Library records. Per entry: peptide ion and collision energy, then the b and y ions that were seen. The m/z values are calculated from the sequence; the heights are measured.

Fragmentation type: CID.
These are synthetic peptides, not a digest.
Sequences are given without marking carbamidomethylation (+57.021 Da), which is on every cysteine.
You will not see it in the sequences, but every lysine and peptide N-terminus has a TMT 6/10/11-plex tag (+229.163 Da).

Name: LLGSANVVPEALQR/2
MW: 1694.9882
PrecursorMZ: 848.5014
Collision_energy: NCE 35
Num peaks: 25
303.178 1 y2
343.254 30 b1
416.262 3 y3
456.269 1 y8++
456.338 26 b2
487.299 38 y4
513.360 15 b3
600.392 18 b4
616.341 2 y5
671.429 17 b5
713.394 88 y6
785.472 34 b6
812.462 33 y7
884.540 56 b7
911.531 12 y8
983.609 100 b8
1025.574 24 y9
1096.611 19 y10
1183.643 15 y11
1209.704 22 b10
1240.664 58 y12
1280.741 4 b11
1353.749 48 y13
1393.825 4 b12
1521.884 8 b13

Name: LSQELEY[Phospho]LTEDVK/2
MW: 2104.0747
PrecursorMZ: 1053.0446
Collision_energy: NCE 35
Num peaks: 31
343.254 14 b1
376.276 51 y1
430.286 11 b2
467.276 2 y6++
475.344 100 y2
558.345 20 b3
588.791 3 y7++
590.371 27 y3
653.312 5 y8++
687.387 59 b4
709.854 3 y9++
719.414 16 y4
774.376 17 y10++
800.472 35 b5
820.461 29 y5
838.405 9 y11++
881.921 11 y12++
929.514 51 b6
933.545 32 y6
1172.544 23 b7
1176.575 25 y7
1285.628 39 b8
1305.618 11 y8
1386.676 10 b9
1418.702 49 y9
1515.718 16 b10
1547.744 1 y10
1630.745 78 b11
1675.803 2 y11
1729.813 27 b12
1762.835 19 y12

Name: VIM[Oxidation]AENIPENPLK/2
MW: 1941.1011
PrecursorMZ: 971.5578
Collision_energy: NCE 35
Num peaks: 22
329.239 6 b1
376.276 11 y1
442.323 8 b2
489.360 1 y2
586.413 24 y3
589.358 5 b3
660.395 4 b4
700.456 15 y4
789.438 8 b5
829.498 2 y5
903.481 17 b6
926.551 100 y6
1016.565 50 b7
1039.635 8 y7
1153.678 11 y8
1242.660 6 b9
1282.720 6 y9
1353.758 7 y10
1356.703 10 b10
1500.793 4 y11
1566.840 5 b12
1613.877 4 y12

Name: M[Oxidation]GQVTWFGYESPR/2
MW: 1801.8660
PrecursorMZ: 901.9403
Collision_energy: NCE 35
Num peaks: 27
272.172 14 y2
359.204 91 y3
377.206 29 b1
428.203 2 y7++
434.227 9 b2
488.246 15 y4
562.286 25 b3
571.767 7 y9++
621.301 2 y10++
651.310 14 y5
661.354 28 b4
685.330 2 y11++
708.331 65 y6
762.402 22 b5
855.400 100 y7
948.481 24 b6
1041.479 73 y8
1095.549 26 b7
1142.526 100 y9
1152.571 11 b8
1241.595 40 y10
1315.634 11 b9
1369.654 11 y11
1426.675 66 y12
1444.677 49 b10
1531.709 12 b11
1628.762 5 b12

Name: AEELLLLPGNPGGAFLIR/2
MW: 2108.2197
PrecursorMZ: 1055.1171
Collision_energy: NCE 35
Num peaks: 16
430.250 4 b2
559.292 12 b3
672.377 17 b4
785.461 35 b5
830.488 10 y8
898.545 57 b6
944.531 2 y9
1001.553 4 y10
1011.629 54 b7
1098.605 100 y11
1211.690 26 y12
1279.746 3 b10
1324.774 17 y13
1437.858 7 y14
1550.942 3 y15
1679.984 2 y16

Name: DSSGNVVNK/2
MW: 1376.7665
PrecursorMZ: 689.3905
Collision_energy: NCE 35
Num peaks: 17
345.197 58 b1
376.276 67 y1
401.753 5 y5++
430.264 2 y6++
432.229 25 b2
490.319 95 y2
517.296 5 y8++
519.261 27 b3
576.283 27 b4
589.387 100 y3
789.394 77 b6
802.498 18 y5
859.520 30 y6
888.462 83 b7
946.552 40 y7
1002.505 43 b8
1033.584 75 y8

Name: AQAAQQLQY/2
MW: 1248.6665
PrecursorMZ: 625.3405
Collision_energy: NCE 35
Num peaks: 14
301.207 3 b1
310.140 30 y2
423.224 13 y3
429.266 10 b2
500.303 13 b3
551.282 17 y4
571.340 33 b4
679.341 10 y5
699.399 53 b5
750.378 7 y6
821.415 7 y7
827.457 80 b6
940.541 100 b7
949.474 3 y8

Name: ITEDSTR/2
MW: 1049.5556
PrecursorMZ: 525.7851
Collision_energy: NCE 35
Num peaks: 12
175.119 18 y1
276.167 2 y2
343.254 11 b1
363.199 76 y3
444.302 4 b2
478.226 16 y4
573.345 16 b3
607.268 2 y5
688.371 100 b4
708.316 16 y6
775.404 9 b5
876.451 18 b6

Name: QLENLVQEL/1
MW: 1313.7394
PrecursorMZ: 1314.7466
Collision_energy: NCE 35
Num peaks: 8
471.313 7 b2
600.355 22 b3
714.398 45 b4
715.398 5 y6
827.482 81 b5
926.551 100 b6
1054.609 62 b7
1183.652 94 b8

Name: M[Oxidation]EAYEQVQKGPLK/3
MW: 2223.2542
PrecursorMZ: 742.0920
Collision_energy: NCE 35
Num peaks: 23
376.276 40 y1
377.206 13 b1
489.360 3 y2
500.850 43 y5++
506.248 18 b2
564.879 35 y6++
577.285 16 b3
586.413 44 y3
614.413 36 y7++
643.434 100 y4
678.442 38 y8++
791.421 76 b9++
819.932 45 b10++
824.495 29 y10++
860.014 47 y11++
869.391 24 b5
925.000 45 b12++
997.450 16 b6
1000.692 15 y5
1096.518 8 b7
1128.750 4 y6
1224.577 6 b8
1484.920 1 y9

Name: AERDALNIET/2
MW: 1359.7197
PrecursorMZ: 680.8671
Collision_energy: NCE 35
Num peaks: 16
301.207 1 b1
386.711 1 b5++
430.250 3 b2
443.253 2 b6++
500.275 24 b7++
556.817 15 b8++
586.351 1 b3
589.319 1 y5
621.338 100 b9++
660.356 2 y6
701.378 9 b4
772.415 1 b5
885.499 3 b6
931.484 2 y8
999.542 5 b7
1112.626 3 b8

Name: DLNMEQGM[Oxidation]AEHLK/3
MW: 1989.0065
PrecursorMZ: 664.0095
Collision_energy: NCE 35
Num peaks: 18
313.713 40 y3++
345.197 10 b1
376.276 100 y1
489.360 100 y2
515.781 10 y7++
572.324 30 b3
579.811 10 y8++
626.419 80 y3
703.365 30 b4
751.334 70 b11++
755.461 30 y4
807.876 40 b12++
823.416 20 y12++
826.498 30 y5
832.407 60 b5
960.466 30 b6
1017.487 20 b7
1364.602 10 b10

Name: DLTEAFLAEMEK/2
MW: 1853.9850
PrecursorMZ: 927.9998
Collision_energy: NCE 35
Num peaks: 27
345.197 48 b1
376.276 52 y1
458.281 21 b2
475.265 2 y6++
505.318 22 y2
559.329 32 b3
584.318 2 y8++
636.359 68 y3
648.839 2 y9++
688.371 79 b4
699.363 4 y10++
755.905 6 y11++
759.409 78 b5
765.401 51 y4
836.439 100 y5
906.477 100 b6
949.523 55 y6
1019.561 75 b7
1090.598 45 b8
1096.591 63 y7
1167.628 53 y8
1219.641 44 b9
1296.671 25 y9
1350.681 11 b10
1397.718 28 y10
1479.724 20 b11
1510.802 16 y11